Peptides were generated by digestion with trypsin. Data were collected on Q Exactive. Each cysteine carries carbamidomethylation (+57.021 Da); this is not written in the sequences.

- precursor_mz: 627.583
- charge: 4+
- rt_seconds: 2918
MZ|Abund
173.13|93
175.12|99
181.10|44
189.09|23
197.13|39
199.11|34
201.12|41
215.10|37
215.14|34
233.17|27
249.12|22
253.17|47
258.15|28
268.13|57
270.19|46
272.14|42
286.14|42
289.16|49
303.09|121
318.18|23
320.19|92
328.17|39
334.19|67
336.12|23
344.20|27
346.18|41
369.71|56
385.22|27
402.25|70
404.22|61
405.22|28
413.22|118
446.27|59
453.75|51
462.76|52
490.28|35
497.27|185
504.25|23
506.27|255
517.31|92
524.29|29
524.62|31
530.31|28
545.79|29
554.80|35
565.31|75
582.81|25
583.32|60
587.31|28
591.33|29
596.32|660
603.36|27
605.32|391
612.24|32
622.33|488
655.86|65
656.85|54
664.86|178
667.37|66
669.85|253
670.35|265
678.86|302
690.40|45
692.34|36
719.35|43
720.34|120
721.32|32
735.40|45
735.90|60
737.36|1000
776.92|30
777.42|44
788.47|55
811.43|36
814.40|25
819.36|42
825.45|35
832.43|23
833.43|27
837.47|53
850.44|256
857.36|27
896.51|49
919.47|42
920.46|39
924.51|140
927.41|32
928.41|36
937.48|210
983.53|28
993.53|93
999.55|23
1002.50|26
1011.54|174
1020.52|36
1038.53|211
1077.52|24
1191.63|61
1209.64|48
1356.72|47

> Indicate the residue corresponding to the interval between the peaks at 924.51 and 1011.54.
Gap 87.03: serine (S), residue mass 87.03.

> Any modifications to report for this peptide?
Yes. To report: deamidation on N17.

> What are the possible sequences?
LRPYHASVSPTFITSLN(+0.98)GYLNR (confidence 99%)

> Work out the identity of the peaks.
737.36 = y6, 596.32 = b11-H2O++, 622.33 = y5, 605.32 = b11++, 678.86 = b12++, 670.35 = b12-H2O++ isotope, 850.44 = y7, 506.27 = b9++, 669.85 = b12-H2O++, 1038.53 = y9, 937.48 = y8, 497.27 = b9-H2O++, 1011.54 = b9, 924.51 = b8, 720.34 = y6-NH3, 413.22 = b7++, 175.12 = y1, 993.53 = b9-H2O, 173.13 = int. SL-CO, 565.31 = y4, 402.25 = y3, 334.19 = b5++, 667.37 = b5, 1191.63 = b11-H2O, 404.22 = b7-H2O++, 735.90 = b13++ isotope, 268.13 = int. SPT-H2O, 369.71 = b6++, 462.76 = b8++, 453.75 = b8-H2O++, 896.51 = a8, 289.16 = y2, 1209.64 = b11, 253.17 = b2-NH3, 1356.72 = b12, 270.19 = b2, 735.40 = b13++, 777.42 = b14-H2O++ isotope, 181.10 = int. PT-H2O, 286.14 = int. SPT, 272.14 = y2-NH3, 919.47 = y8-H2O, 346.18 = int. PTF, 201.12 = int. SL, 328.17 = int. PTF-H2O, 197.13 = int. IT-H2O, 1020.52 = y9-H2O, 554.80 = b10++, 215.14 = int. IT, 199.11 = int. PT, 776.92 = b14-H2O++, 524.29 = b14+++, 545.79 = b10-H2O++, 530.31 = b4, 258.15 = int. ASV, 385.22 = y3-NH3, 833.43 = y15-NH3++, 189.09 = int. TS, 336.12 = int. N(+0.98)GY, 249.12 = int. TF